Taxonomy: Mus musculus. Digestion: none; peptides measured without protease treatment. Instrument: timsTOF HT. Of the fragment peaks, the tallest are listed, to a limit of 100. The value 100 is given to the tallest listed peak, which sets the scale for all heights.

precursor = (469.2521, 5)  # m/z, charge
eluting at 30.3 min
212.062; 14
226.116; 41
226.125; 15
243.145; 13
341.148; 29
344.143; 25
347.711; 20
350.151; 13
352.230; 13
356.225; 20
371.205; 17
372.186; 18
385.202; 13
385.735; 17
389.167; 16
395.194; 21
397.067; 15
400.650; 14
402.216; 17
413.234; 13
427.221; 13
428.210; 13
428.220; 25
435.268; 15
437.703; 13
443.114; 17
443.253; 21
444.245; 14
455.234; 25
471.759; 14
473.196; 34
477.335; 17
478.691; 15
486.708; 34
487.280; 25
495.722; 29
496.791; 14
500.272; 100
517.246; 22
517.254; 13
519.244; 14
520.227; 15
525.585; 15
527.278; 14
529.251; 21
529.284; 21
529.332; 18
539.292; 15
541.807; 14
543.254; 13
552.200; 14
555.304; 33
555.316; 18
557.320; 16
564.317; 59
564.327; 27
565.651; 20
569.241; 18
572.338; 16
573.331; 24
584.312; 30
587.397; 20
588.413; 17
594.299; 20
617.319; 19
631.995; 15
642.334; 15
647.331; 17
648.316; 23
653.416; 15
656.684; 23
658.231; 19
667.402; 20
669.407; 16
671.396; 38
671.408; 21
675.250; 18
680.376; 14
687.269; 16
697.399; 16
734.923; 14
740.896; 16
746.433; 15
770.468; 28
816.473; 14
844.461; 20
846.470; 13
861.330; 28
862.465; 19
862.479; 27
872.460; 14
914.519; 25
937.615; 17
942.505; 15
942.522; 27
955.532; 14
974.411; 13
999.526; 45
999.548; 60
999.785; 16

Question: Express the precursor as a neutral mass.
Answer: Neutral mass = 5 × (m/z − 1.00728) = 2341.224 Da.

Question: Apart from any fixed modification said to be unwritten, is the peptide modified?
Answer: Modifications to report: none.

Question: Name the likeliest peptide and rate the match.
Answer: KWSDNKDDILKGGDVVRLFH, probability 99%

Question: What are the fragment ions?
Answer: 572.34 -> y4 | 671.40 -> y5 | 770.47 -> y6 | 385.74 -> y6 2+ | 443.25 -> y7 2+ | 942.52 -> y8 | 471.76 -> y8 2+ | 999.55 -> y9 | 500.27 -> y9 2+ | 564.32 -> y10 2+ | 734.92 -> y13 2+ | 402.22 -> b3 | 517.25 -> b4 | 437.70 -> b7 2+ | 555.30 -> y4-NH3 | 555.32 -> y10-H2O 2+ | 486.71 -> b8-NH3 2+ | 543.25 -> b9-NH3 2+ | 243.15 -> internal KGG

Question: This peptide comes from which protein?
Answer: Inositol 1,4,5-trisphosphate-gated calcium channel ITPR1 (Itpr1, P11881), residues 225 to 244.

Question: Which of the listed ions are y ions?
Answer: y4, y5, y6, y7, y8, y9, y10 and y13.